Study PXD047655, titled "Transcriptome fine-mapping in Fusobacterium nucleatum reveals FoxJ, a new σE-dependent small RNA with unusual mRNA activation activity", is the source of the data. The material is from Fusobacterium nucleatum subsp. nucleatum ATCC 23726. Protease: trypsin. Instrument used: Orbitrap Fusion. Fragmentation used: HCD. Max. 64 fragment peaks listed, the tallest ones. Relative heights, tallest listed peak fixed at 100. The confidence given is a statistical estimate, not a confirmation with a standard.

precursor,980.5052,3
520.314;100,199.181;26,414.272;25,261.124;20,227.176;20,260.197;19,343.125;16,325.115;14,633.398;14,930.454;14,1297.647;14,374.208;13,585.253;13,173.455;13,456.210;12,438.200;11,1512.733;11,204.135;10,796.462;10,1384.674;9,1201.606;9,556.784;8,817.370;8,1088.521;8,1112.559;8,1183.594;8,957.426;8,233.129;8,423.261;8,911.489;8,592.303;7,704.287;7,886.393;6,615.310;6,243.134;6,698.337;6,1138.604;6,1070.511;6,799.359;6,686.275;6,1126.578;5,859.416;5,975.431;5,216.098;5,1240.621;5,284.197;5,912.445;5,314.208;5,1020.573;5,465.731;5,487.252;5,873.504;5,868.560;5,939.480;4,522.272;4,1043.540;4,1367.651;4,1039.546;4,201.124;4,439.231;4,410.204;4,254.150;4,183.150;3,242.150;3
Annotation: 199.181 a2, 201.124 int(IS), 216.098 int(SQ), 227.176 b2, 233.129 int(PY-CO), 242.150 int(GAL), 260.197 y2, 261.124 int(PY), 284.197 int(LLG), 314.208 b3, 374.208 int(YLP), 423.261 y3, 520.314 y4, 633.398 y5, 796.462 y6, 859.416 b10, 911.489 y7, 912.445 b11-H2O, 930.454 b11, 1039.546 y8, 1043.540 b12, 1112.559 b13-H2O, 1126.578 y9, 1183.594 b14-H2O, 1201.606 b14, 1240.621 y10, 1297.647 y11, 1367.651 y12-NH3, 1384.674 y12, 1512.733 y14
Matches:
- IISN(deam)GTSAGGALSALLGASGNSQDYLPYLK	0.90
Monoisotopic mass: 2938.4924 Da
Error: +0.5 ppm
Explained intensity: 59%
Backbone bonds with an ion: 18 of 29
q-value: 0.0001
Observed mass: 2938.494 Da